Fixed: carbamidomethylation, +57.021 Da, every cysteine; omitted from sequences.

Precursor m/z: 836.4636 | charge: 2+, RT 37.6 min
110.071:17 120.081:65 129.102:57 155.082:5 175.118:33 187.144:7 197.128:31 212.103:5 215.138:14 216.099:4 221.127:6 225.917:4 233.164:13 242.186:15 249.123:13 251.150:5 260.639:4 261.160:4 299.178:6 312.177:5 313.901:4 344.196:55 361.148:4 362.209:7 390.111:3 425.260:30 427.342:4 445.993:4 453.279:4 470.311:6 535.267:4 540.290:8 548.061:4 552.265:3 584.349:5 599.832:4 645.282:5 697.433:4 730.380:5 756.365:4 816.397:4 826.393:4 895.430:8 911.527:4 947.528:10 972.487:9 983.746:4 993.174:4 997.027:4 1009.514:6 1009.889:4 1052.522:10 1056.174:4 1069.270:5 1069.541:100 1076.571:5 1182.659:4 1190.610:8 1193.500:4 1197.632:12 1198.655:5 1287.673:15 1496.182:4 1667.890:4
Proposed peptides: {"ITFLKPGVFEDLHR": "99%"}
Modified residues: none
Error: -1.1 ppm
Neutral mass: 1670.913 Da
Order not shown by the fragments: I1-T2, G7-V8, F9-E10
Peak identities:
y9 1069.54
immonium F 120.08
b3-H2O 344.20
y1 175.12
b2-H2O 197.13
y3 425.26
immonium H 110.07
internal-LK 242.19
b2 215.14
internal-FL-CO 233.16
internal-TF 249.12
y10 1197.63
y9-NH3 1052.52
y8 972.49
y4 540.29
b3 362.21
a2 187.14
internal-TF-CO 221.13
internal-PGVFED 645.28
internal-LH 251.15
y2 312.18
internal-PG 155.08
internal-FL 261.16
y6 816.40
y9++ 535.27

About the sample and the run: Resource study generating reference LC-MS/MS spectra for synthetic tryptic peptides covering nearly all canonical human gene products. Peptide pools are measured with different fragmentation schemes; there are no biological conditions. The fragmentation method was HCD. The peptides are synthetic standards.